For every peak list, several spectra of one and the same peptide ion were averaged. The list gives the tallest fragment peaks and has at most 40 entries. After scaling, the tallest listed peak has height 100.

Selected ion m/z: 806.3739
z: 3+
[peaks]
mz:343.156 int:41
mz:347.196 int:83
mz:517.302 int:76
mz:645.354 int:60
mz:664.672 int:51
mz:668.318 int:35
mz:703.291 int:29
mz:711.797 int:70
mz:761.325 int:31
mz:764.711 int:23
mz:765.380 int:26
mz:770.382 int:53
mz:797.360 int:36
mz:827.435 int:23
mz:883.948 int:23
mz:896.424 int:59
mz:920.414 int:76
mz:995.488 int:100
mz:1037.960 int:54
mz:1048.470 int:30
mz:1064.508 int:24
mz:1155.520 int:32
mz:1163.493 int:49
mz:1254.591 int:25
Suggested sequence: GVGEPLDEVVC[+57.0215]VDQDC[+57.0215]QGLTAR
Match confidence: 99%
Mods: carbamidomethylation on C11 and carbamidomethylation on C16
Formula: C98H161N29O38S2
Calculated monoisotopic mass: 2416.0999 Da
Ion assignments: 343.156 b4, 347.196 y3, 517.302 y5, 645.354 y6, 668.318 b7, 703.291 y12-NH3++, 711.797 y12++, 761.325 y13++, 797.360 b8, 896.424 b9, 920.414 y8, 995.488 b10, 1037.960 y18++, 1048.470 y9, 1155.520 b11, 1163.493 y10, 1254.591 b12

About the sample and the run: Origin (species): Zea mays. Tandem mass spectra were obtained by CID.